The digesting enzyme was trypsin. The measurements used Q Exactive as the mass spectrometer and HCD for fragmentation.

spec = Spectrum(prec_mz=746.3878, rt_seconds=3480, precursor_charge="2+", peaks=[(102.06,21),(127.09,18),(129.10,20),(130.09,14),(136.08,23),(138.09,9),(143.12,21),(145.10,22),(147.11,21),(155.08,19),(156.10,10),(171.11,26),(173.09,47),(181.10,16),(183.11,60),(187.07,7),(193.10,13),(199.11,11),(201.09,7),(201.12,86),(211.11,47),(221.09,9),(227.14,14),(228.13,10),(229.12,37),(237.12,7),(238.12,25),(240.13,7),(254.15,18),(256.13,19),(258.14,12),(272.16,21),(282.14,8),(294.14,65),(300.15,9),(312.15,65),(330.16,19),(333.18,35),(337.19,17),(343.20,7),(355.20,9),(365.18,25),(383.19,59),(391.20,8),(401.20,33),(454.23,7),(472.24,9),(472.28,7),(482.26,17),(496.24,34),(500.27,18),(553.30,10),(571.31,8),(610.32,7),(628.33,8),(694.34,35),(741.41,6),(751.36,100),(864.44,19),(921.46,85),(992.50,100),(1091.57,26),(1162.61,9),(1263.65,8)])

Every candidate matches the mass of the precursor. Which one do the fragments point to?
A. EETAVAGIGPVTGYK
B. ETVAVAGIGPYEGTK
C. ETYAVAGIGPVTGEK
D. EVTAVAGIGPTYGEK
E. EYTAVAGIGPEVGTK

EVTAVAGIGPTYGEK (D).

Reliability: 99%
Annotated peaks:
y1	147.11
y3	333.18
y4	496.24
y6	694.34
y7	751.36
y8	864.44
y9	921.46
y10	992.50
y11	1091.57
y12	1162.61
y13	1263.65
b2	229.12
b3	330.16
b4	401.20
b5	500.27
b6	571.31
b7	628.33
b8	741.41
y1-18	129.10
y1-17	130.09
y2-18	258.14
b2-18	211.11
b3-18	312.15
b4-18	383.19
b5-18	482.26
b6-18	553.30
b7-18	610.32
a1	102.06
a2	201.12
a5	472.28
int. GP-28	127.09
int. AV-28	143.12
int. TA-28	145.10
int. GP	155.08
int. AV	171.11
int. TA	173.09
int. PT-18	181.10
int. GE	187.07
int. YG-28	193.10
int. PT	199.11
int. YG	221.09
int. VAG	228.13
int. GPT-18	238.12
int. VTA-18	254.15
int. GPT	256.13
int. VTA	272.16
int. TAVA	343.20
imm(Y)	136.08